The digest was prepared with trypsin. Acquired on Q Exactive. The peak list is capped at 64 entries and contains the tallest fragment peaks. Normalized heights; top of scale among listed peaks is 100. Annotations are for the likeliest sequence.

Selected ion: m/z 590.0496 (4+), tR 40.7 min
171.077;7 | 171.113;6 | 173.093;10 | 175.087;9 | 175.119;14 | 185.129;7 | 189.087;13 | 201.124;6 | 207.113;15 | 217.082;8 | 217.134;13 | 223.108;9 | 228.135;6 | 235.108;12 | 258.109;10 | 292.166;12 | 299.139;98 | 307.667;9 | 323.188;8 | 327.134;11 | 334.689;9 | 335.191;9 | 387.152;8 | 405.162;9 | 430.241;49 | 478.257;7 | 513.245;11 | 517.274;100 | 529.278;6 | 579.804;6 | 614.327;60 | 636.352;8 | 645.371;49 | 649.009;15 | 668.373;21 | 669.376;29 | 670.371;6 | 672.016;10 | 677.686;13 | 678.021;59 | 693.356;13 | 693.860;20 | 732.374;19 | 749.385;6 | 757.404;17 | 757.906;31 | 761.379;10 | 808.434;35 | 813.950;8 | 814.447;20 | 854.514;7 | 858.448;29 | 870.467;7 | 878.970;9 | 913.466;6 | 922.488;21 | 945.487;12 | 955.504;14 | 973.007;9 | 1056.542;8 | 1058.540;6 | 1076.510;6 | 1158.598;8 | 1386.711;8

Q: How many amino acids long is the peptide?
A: Its length is 20 residues.

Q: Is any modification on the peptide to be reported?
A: No, nothing to report.

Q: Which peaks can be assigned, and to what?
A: ST-H2O internal 171.08; y1 175.12; ST internal 189.09; y4-NH3++ 207.11; SE internal 217.08; YK internal 292.17; a2 299.14; y6++ 323.19; b2 327.13; STSE internal 405.16; y4 430.24; y8++ 478.26; y5 517.27; y6 645.37; y18+++ 677.69; y12++ 693.36; y12++ M+1 693.86; y13++ 757.40; y13++ M+1 757.91; y7 808.43; y14++ 813.95; y16-NH3++ 913.47; y8 955.50; y9 1056.54

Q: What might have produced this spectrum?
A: {"YYSTSEIKDLTTFYKSPTGR": "near certain"}

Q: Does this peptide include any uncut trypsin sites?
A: Missed cleavages: 2; C-terminal to K8 and K15.

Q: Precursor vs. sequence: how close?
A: The deviation from the calculated m/z of 590.0469 is +4.5 ppm.

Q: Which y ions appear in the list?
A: y1, y4, y5, y6, y7, y8, y9, y12, y13, y14 and y18.